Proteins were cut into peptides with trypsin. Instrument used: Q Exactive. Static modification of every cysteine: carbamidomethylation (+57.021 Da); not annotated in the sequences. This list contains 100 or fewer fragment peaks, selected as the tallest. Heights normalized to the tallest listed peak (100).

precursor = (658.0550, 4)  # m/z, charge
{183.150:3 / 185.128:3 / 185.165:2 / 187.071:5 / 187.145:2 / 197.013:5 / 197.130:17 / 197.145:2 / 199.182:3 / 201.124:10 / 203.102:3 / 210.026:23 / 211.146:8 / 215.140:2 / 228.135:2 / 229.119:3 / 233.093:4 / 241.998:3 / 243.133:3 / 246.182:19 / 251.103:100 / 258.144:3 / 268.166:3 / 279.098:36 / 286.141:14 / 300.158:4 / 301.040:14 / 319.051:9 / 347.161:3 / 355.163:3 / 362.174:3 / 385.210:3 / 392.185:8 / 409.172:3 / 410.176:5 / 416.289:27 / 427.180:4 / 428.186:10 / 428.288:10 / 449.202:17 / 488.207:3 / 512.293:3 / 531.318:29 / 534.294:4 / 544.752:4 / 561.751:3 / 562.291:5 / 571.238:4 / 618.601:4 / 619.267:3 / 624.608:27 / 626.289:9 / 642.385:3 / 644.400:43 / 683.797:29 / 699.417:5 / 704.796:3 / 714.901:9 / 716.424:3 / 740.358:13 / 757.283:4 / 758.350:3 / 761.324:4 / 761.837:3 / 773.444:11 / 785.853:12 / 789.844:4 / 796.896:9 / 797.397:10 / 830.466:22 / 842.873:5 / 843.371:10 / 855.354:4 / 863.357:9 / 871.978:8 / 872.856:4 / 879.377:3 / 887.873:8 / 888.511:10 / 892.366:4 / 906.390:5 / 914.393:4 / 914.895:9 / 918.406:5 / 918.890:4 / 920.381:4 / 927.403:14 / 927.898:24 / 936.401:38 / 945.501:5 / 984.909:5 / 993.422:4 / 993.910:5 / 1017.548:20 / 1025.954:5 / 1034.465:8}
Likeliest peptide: DYLGLPVPGAETDFGNDGEIDGIVK plus a calcium ion in place of two protons (+37.947 Da), site not determined 0.90
Identified fragments:
internal LP-CO 183.150
internal GE 187.071
internal PV 197.130
internal ID-CO 201.124
internal LP 211.146
internal EI-CO 215.140
internal ID 229.119
internal EI 243.133
y2 246.182
a2 251.103
internal GLP 268.166
b2 279.098
internal IDG 286.141
internal GEI 300.158
internal DGIV 385.210
b3 392.185
y4 416.289
b4 449.202
y5 531.318
a5 534.294
b5 562.291
y6 644.400
y14^2 740.358
y7 773.444
y8 830.466
y17-NH3^2 879.377
y17^2 887.873
y18-H2O^2 927.403
y18-NH3^2 927.898
y18^2 936.401
y9 945.501
y20-NH3^2 1025.954
y20^2 1034.465